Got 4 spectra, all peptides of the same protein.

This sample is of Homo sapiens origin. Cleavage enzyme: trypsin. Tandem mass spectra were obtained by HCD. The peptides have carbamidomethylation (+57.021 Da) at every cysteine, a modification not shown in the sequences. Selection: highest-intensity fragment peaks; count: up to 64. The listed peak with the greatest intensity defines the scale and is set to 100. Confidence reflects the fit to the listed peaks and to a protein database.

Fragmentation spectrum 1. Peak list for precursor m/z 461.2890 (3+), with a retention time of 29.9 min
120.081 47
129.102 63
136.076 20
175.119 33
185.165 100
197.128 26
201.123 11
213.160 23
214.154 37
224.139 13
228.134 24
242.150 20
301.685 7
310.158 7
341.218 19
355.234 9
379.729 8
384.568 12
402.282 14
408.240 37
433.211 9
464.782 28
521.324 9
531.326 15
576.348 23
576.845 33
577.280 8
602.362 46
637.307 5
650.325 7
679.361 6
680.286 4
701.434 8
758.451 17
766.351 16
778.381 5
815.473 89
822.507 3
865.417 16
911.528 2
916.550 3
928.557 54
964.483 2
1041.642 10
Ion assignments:
* 175.119 = y1
* 185.165 = a2
* 213.160 = b2
* 214.154 = int QL-CO
* 228.134 = int VQ
* 242.150 = int QL
* 301.685 = y5++
* 341.218 = b3
* 355.234 = int QLL
* 379.729 = y7++
* 402.282 = y3
* 408.240 = y8++
* 464.782 = y9++
* 521.324 = y10++
* 531.326 = y4
* 576.348 = y11-H2O++
* 576.845 = y11-NH3++
* 602.362 = y5
* 701.434 = y6
* 758.451 = y7
* 815.473 = y8
* 911.528 = y9-NH3
* 928.557 = y9
* 1041.642 = y10
Best hit: LVQLLGGVAEKVR (confidence 0.99)

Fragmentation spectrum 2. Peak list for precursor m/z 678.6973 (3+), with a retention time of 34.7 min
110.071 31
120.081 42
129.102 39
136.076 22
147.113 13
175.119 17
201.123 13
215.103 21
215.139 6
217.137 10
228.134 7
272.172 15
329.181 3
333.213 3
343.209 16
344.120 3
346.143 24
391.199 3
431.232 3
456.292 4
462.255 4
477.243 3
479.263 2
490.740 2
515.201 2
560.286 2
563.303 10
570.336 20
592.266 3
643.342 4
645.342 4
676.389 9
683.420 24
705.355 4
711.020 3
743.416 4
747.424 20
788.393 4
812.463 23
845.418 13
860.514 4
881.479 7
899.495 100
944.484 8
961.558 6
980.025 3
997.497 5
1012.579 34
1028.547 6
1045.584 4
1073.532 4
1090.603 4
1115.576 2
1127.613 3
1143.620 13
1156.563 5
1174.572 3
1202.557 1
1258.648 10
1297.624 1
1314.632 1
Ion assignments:
* 129.102 = y1-H2O
* 147.113 = y1
* 333.213 = y3
* 462.255 = y4
* 560.286 = b5
* 563.303 = y5
* 676.389 = y6
* 747.424 = y7
* 788.393 = b7
* 845.418 = b8
* 860.514 = y8
* 944.484 = b9
* 961.558 = y9
* 1073.532 = b10
* 1090.603 = y10
* 1156.563 = b11-H2O
* 1174.572 = b11
Best hit: KICSALDGVETLAITESVK (confidence 0.99)

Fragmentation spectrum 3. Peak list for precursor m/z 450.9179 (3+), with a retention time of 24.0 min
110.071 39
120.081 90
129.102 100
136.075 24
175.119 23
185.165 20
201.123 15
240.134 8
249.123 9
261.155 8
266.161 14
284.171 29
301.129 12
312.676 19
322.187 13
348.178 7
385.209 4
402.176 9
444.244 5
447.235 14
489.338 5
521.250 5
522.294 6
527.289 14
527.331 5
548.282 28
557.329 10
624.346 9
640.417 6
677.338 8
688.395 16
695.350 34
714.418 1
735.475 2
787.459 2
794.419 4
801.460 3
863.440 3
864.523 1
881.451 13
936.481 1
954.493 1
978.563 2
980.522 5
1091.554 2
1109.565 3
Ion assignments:
* 110.071 = immonium H
* 120.081 = immonium F
* 129.102 = y1-H2O
* 136.075 = immonium Y
* 249.123 = int FT
* 266.161 = y2-H2O
* 284.171 = y2
* 301.129 = int YH
* 348.178 = y5++
* 402.176 = int TYH
* 444.244 = b8-NH3++
* 447.235 = y3
* 548.282 = y4
* 557.329 = b5
* 677.338 = y5-H2O
* 695.350 = y5
* 794.419 = y6
* 863.440 = y7-H2O
* 881.451 = y7
* 980.522 = y8
* 1091.554 = y9-H2O
* 1109.565 = y9
Best hit: IKEVSVFTYHK (confidence 0.99)

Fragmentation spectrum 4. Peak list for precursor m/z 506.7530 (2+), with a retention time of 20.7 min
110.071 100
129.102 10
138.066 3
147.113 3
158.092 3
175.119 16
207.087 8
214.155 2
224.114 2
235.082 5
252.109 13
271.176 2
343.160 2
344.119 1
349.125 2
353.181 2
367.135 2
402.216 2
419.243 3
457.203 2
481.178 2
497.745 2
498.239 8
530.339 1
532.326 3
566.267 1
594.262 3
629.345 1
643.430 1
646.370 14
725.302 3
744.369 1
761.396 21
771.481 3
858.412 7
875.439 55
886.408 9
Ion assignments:
* 110.071 = immonium H
* 158.092 = y1-NH3
* 175.119 = y1
* 224.114 = a2
* 235.082 = b2-NH3
* 252.109 = b2
* 271.176 = y2-NH3
* 343.160 = int DNI
* 344.119 = int NDN
* 349.125 = b3-H2O
* 367.135 = b3
* 402.216 = y3-NH3
* 419.243 = y3
* 457.203 = int NDNI
* 481.178 = b4
* 497.745 = prec-H2O++
* 498.239 = prec-NH3++
* 532.326 = y4
* 566.267 = a5
* 594.262 = b5
* 629.345 = y5-NH3
* 646.370 = y5
* 725.302 = b6
* 744.369 = y6-NH3
* 761.396 = y6
* 858.412 = y7-NH3
* 875.439 = y7
Best hit: HNDNIMLR (confidence 0.99)

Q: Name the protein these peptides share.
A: Phosphatidylinositol 4-phosphate 3-kinase C2 domain-containing subunit alpha (PIK3C2A, O00443).